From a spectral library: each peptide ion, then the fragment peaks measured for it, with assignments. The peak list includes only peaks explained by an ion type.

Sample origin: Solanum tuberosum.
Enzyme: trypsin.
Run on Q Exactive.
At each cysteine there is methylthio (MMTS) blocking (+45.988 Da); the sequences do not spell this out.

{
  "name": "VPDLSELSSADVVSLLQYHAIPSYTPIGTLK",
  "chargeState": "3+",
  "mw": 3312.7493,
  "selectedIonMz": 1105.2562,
  "mz": [110.0723,129.1014,136.0768,147.1118,197.1288,201.1237,209.1015,213.0889,217.0839,260.1937,268.1642,312.1556,326.1710,372.1670,397.2448,418.2658,425.2390,494.2604,512.2742,542.2459,623.3029,628.4029,641.3132,655.3299,726.3995,729.4509,754.3975,1001.5507,1058.5880,1076.5974,1114.5142,1189.6823,1237.1710,1260.7183,1280.6841,1337.2272,1397.7697,1445.2640,1560.8311],
  "rel_int": [21,14,18,16,17,13,11,91,8,13,9,72,68,11,33,31,28,11,16,27,15,61,27,26,20,13,18,10,9,100,11,18,12,17,23,12,18,12,9],
  "ion": ["immonium H","y_1-H2O","immonium Y","y_1","b_2","y_4-NH3++","int(HA)","int(PD)","int(SE)","y_2","int(PIG)","b_3","int(PDL)","int(YHA)","a_4","y_4","b_4","b_5-H2O","b_5","int(PDLSE)","b_6-H2O","y_6","b_6","int(PDLSEL)","a_7","y_7","b_7","y_18++","y_10-H2O","y_10","b_11","y_11","y_23++","y_12","y_24++","y_25++","y_13","y_27++","y_14"]
}
Reliability: 0.99

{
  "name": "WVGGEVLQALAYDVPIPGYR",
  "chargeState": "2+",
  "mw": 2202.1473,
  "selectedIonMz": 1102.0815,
  "mz": [136.0765,157.1091,159.0921,175.1186,185.1278,214.1175,229.1160,258.1581,286.1588,343.1610,475.2298,492.2573,529.2396,628.3079,702.3935,801.4619,916.4901,1079.5541,1150.5886,1263.6727,1334.7114,1462.7686,1575.8492],
  "rel_int": [31,14,37,24,19,11,12,51,18,38,27,100,21,13,75,74,18,24,36,25,23,15,13],
  "ion": ["immonium Y","y_1-H2O","immonium W","y_1","int(AL)","int(VGG)","int(EV)","a_2","b_2","int(VGGE)","y_4-NH3","y_4","b_5","b_6","y_6","y_7","y_8","y_9","y_10","y_11","y_12","y_13","y_14"]
}
Reliability: 0.99

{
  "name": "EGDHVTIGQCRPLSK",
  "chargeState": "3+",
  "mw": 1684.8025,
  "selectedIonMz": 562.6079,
  "mz": [110.0725,129.1007,130.0849,147.1122,215.1410,216.1311,234.1441,237.1341,299.1708,421.1478,439.1623,444.2809,467.7339,510.2314,520.2147,538.2264,556.6043,574.7998,621.2635,624.3361,639.2725,717.8333,731.3714,734.3450,916.4451,934.4599],
  "rel_int": [59,100,57,54,12,15,30,16,17,50,27,10,11,17,21,17,28,16,28,9,13,9,13,9,11,38],
  "ion": ["immonium H","y_1-H2O","y_1-NH3","y_1","int(TI)","y_2-H2O","y_2","int(HV)","int(IGQ)","b_4-H2O","b_4","y_4","y_8++","a_5","b_5-H2O","b_5","precursor-H2O+++","y_10++","b_6-H2O","y_11++","b_6","b_13-H2O++","y_6-H2O","b_7-H2O","y_8-H2O","y_8"]
}
Reliability: 0.99

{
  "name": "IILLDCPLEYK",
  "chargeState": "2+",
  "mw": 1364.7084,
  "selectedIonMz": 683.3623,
  "mz": [136.0765,199.1800,211.1419,227.1750,310.1779,421.2103,439.2165,631.3405,649.3544,798.3505,913.3781,1026.4630,1139.5474],
  "rel_int": [46,100,8,63,12,7,6,8,15,13,14,12,16],
  "ion": ["immonium Y","a_2","int(PL)","b_2","y_2","y_3-H2O","y_3","y_5-H2O","y_5","y_6","y_7","y_8","y_9"]
}
Reliability: 0.99

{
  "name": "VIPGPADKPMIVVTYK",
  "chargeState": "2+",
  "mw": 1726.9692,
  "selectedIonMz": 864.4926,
  "mz": [129.1018,136.0766,147.1118,252.1331,310.1779,323.1702,411.2239,412.2161,438.1989,441.2531,510.2913,540.3202,566.2939,609.3588,681.3792,709.8885,749.4118,758.4157,950.5386,1006.5389,1078.6346,1193.6625,1515.8188],
  "rel_int": [45,22,29,6,26,13,29,5,37,7,13,5,22,7,21,17,5,100,35,9,15,7,8],
  "ion": ["y_1-H2O","immonium Y","y_1","int(PGP)","y_2","int(PGPA)","y_3","int(PADK)","int(PGPAD)","int(PMIV)","y_4","int(PMIVV)","int(PGPADK)","y_5","y_12++","y_13++","y_14-H2O++","y_14++","y_8","b_10","y_9","y_10","y_14"]
}
Reliability: 0.99